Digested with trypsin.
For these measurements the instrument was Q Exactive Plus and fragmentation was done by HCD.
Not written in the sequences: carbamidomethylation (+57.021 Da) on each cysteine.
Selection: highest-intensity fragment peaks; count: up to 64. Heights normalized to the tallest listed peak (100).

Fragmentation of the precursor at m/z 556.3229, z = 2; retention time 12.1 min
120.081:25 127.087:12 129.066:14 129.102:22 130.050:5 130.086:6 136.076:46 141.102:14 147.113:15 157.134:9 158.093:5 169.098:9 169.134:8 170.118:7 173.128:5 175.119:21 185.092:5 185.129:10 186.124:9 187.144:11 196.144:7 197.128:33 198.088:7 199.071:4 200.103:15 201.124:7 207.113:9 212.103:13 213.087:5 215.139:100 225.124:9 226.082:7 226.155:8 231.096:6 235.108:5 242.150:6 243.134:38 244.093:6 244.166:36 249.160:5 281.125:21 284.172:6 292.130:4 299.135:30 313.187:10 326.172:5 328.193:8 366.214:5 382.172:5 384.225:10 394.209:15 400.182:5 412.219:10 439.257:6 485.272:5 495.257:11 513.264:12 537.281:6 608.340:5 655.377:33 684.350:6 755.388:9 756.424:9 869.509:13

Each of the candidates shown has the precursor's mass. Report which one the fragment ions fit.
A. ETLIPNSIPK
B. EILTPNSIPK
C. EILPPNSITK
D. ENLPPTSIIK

Candidate B.

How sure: 0.99
Fragment ions: a2 (215.139), b2 (243.134), y2 (244.166), y6 (655.377), internal PNS (299.135), y1-18 (129.102), internal PNS-18 (281.125), y1 (147.113), y8 (869.509), internal PNSI (412.219), y7 (756.424), b7 (755.388), b2-18 (225.124), y2-18 (226.155), y6^2 (328.193), y1-17 (130.086), b4-18 (439.257), internal TPNS (400.182)